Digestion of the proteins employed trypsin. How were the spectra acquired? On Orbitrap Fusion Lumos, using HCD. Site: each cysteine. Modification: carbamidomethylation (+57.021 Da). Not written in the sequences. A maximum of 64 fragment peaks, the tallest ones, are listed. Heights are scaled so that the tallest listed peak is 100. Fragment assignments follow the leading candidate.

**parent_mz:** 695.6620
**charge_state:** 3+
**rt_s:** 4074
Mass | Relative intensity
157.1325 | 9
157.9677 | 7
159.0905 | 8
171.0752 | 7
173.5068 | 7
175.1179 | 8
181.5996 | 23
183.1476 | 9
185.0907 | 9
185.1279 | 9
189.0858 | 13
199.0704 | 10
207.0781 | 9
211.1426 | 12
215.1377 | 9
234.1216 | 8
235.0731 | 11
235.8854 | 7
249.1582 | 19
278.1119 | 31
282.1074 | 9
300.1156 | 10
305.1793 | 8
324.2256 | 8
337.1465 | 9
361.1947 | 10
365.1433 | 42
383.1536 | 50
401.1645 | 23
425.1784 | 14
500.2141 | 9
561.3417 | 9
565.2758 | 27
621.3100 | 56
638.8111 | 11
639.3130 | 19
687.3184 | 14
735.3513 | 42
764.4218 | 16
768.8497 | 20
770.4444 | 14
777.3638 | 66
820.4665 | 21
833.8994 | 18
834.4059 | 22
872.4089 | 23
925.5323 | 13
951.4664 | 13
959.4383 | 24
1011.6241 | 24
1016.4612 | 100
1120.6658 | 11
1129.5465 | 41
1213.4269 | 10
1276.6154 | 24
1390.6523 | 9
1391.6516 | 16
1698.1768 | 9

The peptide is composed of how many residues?
Its length is 17 residues.

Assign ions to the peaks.
175.1179 y1 +R; 361.1947 y2 +W; 621.3100 y4 +PY; 735.3513 y5 +N; 872.4089 y6 +H; 959.4383 y7 +S; 1016.4612 y8 +G; 1129.5465 y9 +L; 565.2758 y9++; 1276.6154 y10 +F; 638.8111 y10++; 1390.6523 y11 +N; 777.3638 y12++ +Y; 833.8994 y13++ +L; 687.3184 y11-NH3++; 768.8497 y12-NH3++; 199.0704 b2-H2O; 300.1156 b3-H2O; 401.1645 b4-H2O; 189.0858 a2; 215.1377 int. TL; 278.1119 int. YN; 425.1784 int. YNF; 159.0905 imm W; 834.4059 y13++ 13C; 1391.6516 y11 13C

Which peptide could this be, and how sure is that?
ESTTLYNFLGSHNPYWR (0.99)

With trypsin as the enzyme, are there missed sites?
There are none.

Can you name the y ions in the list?
y1, y2, y4, y5, y6, y7, y8, y9, y10, y11, y12 and y13.

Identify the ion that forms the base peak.
m/z 1016.4612 = y8; the last 8 residues (GSHNPYWR), charge 1+.